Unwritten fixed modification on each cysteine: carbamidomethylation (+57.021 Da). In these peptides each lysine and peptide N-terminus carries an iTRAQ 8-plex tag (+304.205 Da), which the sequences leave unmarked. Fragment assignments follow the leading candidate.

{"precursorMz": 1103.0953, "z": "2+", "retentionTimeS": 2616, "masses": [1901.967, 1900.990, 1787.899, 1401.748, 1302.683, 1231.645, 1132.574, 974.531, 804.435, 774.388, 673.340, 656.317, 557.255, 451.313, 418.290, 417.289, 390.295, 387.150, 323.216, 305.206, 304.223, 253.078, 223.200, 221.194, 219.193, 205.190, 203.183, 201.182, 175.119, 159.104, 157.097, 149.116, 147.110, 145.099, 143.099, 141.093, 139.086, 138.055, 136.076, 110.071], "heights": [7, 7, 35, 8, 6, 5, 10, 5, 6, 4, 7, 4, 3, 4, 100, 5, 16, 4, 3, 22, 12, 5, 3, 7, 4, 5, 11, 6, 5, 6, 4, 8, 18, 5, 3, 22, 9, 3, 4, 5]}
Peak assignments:
175.119: y1 +R
673.340: y6
774.388: y7 +T
1132.574: y11
1231.645: y12 +V
1302.683: y13 +A
1401.748: y14 +V
1787.899: y18
418.290: b1 +L
804.435: b5
656.317: y6-NH3
157.097: internal VG
387.150: internal PSSD
557.255: internal PSSDVA
Putative IDs:
* LPSSDVAVGTTVTPTGWGR 90%
Modified residues: only the fixed ones; Monoisotopic mass: 2204.1744 Da; Mass error: +0.7 ppm; Intensity explained: 50%; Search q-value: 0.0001; Measured neutral mass: 2204.176 Da; Residues the ladder does not order: P2-D5, G9-V12, P14-G18

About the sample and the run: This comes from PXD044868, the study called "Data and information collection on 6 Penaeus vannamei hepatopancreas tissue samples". Sample from Penaeus vannamei. Conditions of this sample: material: hepatopancreas; treatment: white spot syndrome virus infection; time: 12 h post infection. Cleaved with trypsin. The spectra were recorded on Q Exactive HF.